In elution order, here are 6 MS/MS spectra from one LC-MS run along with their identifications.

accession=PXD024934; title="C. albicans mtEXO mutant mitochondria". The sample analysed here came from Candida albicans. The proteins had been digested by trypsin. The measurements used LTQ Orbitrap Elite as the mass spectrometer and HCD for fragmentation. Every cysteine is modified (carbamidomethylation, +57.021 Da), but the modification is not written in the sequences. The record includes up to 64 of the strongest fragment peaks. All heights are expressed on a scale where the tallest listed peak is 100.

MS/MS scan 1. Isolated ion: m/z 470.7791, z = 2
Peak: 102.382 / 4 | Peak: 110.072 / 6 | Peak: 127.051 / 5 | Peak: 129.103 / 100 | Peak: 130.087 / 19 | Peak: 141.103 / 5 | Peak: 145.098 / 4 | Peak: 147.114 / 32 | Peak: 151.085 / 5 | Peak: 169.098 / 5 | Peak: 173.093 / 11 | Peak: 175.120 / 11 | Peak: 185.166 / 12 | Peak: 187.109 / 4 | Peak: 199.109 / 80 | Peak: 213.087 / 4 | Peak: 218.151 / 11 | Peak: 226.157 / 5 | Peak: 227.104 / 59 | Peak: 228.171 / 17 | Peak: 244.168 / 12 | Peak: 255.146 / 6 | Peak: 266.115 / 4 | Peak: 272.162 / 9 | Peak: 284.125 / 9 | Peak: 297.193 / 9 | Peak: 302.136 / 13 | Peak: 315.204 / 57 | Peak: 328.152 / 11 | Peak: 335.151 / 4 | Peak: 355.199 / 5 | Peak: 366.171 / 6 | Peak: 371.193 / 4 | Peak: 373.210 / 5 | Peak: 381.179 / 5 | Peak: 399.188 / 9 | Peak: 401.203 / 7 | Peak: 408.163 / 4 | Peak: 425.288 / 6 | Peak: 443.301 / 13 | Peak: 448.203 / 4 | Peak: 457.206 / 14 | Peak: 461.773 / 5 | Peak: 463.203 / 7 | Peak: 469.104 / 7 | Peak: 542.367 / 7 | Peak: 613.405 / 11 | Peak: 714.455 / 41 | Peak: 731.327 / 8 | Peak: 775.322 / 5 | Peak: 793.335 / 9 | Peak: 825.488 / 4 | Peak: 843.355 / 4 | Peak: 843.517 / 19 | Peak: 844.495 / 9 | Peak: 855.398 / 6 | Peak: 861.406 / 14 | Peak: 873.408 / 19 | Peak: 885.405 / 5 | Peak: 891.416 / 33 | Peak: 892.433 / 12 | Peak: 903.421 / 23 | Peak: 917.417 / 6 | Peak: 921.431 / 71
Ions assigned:
ion	m/z
y1	147.114
y2	218.151
y3	315.204
y4	443.301
y5	542.367
y6	613.405
y7	714.455
b2	227.104
b3	328.152
b4	399.188
y1-H2O	129.103
y1-NH3	130.087
y3-H2O	297.193
y4-H2O	425.288
y8-H2O	825.488
b4-H2O	381.179
a2	199.109
a4	371.193
p-H2O^2+	461.773
internal-TAV	272.162
internal-ETA-H2O	284.125
internal-ETA	302.136
internal-ETAV	401.203
Assignment: PETAVKPAK 99%
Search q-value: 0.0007; Protein: Cytochrome c oxidase subunit 4, mitochondrial (COX4, Q5ALV5); Position in protein: 30-38; Species: Candida albicans; Observed mass: 939.544 Da

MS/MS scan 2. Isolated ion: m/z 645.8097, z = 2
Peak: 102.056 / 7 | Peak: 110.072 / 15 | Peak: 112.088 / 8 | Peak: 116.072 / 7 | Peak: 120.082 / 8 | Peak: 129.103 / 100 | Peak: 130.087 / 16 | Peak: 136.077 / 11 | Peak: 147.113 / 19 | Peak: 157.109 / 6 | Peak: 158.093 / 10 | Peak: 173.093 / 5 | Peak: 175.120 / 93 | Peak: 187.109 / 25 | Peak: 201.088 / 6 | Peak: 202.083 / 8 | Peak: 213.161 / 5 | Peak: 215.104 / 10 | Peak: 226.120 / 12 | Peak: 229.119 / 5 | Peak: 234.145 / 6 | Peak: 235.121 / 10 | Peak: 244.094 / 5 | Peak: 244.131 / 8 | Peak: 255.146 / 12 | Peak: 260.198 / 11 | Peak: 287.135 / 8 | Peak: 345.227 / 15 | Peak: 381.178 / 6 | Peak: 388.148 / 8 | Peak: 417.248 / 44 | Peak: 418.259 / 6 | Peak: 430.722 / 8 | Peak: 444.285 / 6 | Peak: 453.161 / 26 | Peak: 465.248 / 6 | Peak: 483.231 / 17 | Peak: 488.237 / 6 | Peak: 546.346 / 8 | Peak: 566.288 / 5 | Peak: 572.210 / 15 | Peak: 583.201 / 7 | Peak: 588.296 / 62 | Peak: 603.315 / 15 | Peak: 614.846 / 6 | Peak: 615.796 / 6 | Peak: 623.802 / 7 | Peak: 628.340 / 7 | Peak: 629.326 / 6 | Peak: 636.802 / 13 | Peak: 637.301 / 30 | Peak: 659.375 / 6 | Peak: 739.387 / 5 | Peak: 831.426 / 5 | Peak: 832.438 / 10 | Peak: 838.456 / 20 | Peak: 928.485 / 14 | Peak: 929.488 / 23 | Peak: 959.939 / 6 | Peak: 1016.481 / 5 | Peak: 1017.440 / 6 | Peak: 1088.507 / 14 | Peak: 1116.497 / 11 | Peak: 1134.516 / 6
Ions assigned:
ion	m/z
y1	175.120
y3	345.227
y6	739.387
y7	838.456
y8^2+	488.237
y10^2+	588.296
b2	215.104
b4	453.161
b10	1116.497
y1-H2O	157.109
y1-NH3	158.093
a2	187.109
a10	1088.507
p-H2O^2+	636.802
p-NH3^2+	637.301
immonium E	102.056
immonium H	110.072
immonium R-NH3	112.088
Assignment: DVTDVHQEAVR with a sodium ion in place of a proton (+21.982 Da) (unlocalised) 90%
Protein: RRM domain-containing protein (CAALFM_C504470CA, Q5AK88); Position in protein: 232-242; Species: Candida albicans; Observed mass: 1289.605 Da

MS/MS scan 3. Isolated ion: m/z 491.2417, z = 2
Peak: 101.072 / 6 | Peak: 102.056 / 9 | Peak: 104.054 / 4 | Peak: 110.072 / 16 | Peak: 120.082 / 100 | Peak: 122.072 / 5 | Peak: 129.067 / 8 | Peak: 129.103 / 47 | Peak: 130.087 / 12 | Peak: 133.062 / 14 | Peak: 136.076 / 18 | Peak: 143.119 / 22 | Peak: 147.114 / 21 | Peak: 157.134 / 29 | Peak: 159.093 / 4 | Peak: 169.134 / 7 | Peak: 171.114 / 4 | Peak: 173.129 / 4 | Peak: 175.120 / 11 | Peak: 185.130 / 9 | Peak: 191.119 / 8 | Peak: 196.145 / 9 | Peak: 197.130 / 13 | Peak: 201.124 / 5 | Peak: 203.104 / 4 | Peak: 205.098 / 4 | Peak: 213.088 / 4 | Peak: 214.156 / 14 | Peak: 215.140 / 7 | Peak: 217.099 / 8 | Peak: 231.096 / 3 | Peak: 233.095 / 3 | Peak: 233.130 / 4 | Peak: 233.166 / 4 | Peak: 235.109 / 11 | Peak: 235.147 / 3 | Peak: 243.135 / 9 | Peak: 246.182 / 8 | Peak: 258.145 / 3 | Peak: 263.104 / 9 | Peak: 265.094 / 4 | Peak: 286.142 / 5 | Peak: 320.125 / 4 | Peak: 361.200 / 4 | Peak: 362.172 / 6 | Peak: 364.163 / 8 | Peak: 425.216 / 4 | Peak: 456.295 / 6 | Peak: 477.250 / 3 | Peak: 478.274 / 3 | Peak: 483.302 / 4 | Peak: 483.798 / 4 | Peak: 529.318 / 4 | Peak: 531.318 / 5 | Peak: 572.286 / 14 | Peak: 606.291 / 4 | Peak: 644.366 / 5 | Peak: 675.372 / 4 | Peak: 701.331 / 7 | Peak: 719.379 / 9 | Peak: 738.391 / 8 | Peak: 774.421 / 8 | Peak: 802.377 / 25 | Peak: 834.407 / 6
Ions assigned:
ion	m/z
y1	147.114
y2	246.182
y5	531.318
y7	719.379
y8	834.407
b2	263.104
b3	320.125
y1-H2O	129.103
y1-NH3	130.087
a2	235.109
internal-GEV	286.142
immonium E	102.056
immonium M	104.054
immonium F	120.082
Assignment: FN(deam)GMGEVVK 85%
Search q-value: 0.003; Protein: Mitochondrial thiamine pyrophosphate carrier 1 (CAALFM_CR05480WA, A0A1D8PT04); Position in protein: 139-147; Species: Candida albicans; Observed mass: 980.469 Da

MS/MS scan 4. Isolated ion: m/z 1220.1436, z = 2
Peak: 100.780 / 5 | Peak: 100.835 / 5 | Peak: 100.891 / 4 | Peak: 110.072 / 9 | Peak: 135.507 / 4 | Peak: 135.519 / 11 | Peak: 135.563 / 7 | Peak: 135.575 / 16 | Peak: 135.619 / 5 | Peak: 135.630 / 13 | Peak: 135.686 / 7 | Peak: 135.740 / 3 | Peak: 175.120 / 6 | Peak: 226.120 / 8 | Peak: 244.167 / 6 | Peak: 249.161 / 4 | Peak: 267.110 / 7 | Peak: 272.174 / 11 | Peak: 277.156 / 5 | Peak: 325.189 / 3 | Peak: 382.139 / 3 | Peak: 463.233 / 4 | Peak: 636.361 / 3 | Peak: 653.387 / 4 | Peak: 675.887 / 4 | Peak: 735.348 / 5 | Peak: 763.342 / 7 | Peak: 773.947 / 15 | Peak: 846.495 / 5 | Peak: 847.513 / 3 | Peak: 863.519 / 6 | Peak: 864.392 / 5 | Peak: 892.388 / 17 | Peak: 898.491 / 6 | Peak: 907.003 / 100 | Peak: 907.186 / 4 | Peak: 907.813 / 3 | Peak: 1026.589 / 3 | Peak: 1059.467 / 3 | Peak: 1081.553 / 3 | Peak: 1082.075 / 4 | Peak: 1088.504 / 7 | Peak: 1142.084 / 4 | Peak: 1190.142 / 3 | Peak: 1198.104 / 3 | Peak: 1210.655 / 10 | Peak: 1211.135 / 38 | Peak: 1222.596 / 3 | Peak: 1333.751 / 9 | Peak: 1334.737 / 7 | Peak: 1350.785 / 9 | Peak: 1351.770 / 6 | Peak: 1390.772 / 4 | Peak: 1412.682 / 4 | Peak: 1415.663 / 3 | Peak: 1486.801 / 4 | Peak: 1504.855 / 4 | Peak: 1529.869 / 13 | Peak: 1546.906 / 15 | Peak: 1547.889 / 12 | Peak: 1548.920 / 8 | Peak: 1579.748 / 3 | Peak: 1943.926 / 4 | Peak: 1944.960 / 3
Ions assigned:
ion	m/z
y1	175.120
y2	272.174
y5	653.387
y7	863.519
y8	1026.589
y11	1350.785
y11^2+	675.887
y13	1546.906
y13^2+	773.947
y15^2+	907.003
y18^2+	1081.553
b2	277.156
b6	763.342
b7	892.388
b9	1088.504
b12	1412.682
y5-NH3	636.361
y7-NH3	846.495
y11-NH3	1333.751
y13-NH3	1529.869
y15-NH3^2+	898.491
a2	249.161
a6	735.348
a7	864.392
p-NH3^2+	1211.135
internal-PQ	226.120
internal-HE	267.110
internal-VPQ	325.189
internal-DHE	382.139
internal-HEPV	463.233
immonium H	110.072
Assignment: YLYADHEPVPQVYPLPQRPR selected as M+1 99%
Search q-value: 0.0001; Protein: NADH-ubiquinone oxidoreductase 9.5 kDa subunit (CAALFM_C403400WA, A0A1D8PLS9); Position in protein: 54-73; Species: Candida albicans; Observed mass: 2438.273 Da (M+1 peak)

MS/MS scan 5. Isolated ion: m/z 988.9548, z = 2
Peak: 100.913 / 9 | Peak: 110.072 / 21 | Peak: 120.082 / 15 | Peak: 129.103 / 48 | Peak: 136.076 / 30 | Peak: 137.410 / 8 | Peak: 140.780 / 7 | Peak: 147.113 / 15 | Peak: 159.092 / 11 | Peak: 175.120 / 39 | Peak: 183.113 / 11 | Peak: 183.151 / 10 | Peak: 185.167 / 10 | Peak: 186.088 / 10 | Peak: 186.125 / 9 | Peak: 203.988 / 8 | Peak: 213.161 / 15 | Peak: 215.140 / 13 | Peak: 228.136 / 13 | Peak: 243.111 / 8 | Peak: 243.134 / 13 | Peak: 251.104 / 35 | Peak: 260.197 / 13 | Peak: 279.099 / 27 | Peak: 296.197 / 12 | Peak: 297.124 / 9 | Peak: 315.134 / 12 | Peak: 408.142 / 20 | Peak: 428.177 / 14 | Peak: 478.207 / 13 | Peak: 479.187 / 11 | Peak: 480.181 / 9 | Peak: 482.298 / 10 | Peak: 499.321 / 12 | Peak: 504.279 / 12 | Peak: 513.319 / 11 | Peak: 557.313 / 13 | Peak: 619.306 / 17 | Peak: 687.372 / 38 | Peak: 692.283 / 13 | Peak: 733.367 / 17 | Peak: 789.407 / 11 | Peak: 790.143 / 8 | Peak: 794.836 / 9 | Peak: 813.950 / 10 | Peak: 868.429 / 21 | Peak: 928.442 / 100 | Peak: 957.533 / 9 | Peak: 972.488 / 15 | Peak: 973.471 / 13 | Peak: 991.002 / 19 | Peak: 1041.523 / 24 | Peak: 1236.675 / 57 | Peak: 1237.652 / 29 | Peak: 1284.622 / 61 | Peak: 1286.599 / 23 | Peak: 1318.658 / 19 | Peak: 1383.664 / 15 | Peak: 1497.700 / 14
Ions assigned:
ion	m/z
y1	175.120
y4	504.279
y5	619.306
y8	928.442
y9	1041.523
y12	1284.622
y13	1383.664
b2	279.099
b3	408.142
b6	692.283
a2	251.104
immonium Y	136.076
Assignment: DYEANVGGELPPDDELSR selected as M+1 99%
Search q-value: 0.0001; Protein: Major facilitator superfamily multidrug transporter FLU1 (FLU1, G1UB37); Position in protein: 75-92; Species: Candida albicans; Observed mass: 1975.895 Da (M+1 peak)

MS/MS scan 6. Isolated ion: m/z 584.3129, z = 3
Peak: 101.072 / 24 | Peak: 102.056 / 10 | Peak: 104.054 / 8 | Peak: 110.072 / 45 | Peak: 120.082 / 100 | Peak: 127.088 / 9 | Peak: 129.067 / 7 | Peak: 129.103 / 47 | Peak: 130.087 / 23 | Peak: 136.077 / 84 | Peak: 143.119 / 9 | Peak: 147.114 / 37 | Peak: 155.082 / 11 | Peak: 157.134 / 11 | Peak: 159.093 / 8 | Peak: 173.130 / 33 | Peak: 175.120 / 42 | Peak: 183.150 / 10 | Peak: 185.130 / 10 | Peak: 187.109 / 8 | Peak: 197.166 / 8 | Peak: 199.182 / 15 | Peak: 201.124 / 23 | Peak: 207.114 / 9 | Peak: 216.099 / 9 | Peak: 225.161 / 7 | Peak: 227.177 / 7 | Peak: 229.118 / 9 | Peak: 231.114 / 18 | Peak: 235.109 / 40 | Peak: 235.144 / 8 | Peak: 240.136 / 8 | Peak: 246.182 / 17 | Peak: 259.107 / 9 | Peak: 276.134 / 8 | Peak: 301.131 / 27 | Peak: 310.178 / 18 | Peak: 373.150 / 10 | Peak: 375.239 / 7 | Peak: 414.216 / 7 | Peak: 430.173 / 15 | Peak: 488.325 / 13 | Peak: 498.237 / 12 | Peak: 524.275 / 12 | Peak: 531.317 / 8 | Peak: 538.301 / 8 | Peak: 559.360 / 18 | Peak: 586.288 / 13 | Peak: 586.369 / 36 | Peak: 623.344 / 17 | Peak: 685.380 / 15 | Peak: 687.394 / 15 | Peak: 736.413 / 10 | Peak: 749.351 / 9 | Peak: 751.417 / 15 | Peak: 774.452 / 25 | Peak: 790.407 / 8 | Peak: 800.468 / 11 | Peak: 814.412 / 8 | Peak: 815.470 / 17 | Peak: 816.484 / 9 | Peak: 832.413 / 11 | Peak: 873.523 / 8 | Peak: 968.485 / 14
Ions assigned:
ion	m/z
y1	175.120
y3	375.239
y4	488.325
y5	559.360
y7	774.452
y8	873.523
b5	586.288
b6	749.351
immonium Q	101.072
immonium E	102.056
immonium Y	136.077
Assignment: KNDVEYQVSQAILSR selected as M+1 95%
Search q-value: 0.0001; Protein: Slk19p (KER1, Q5ADT0); Position in protein: 682-696; Species: Candida albicans; Observed mass: 1749.917 Da (M+1 peak)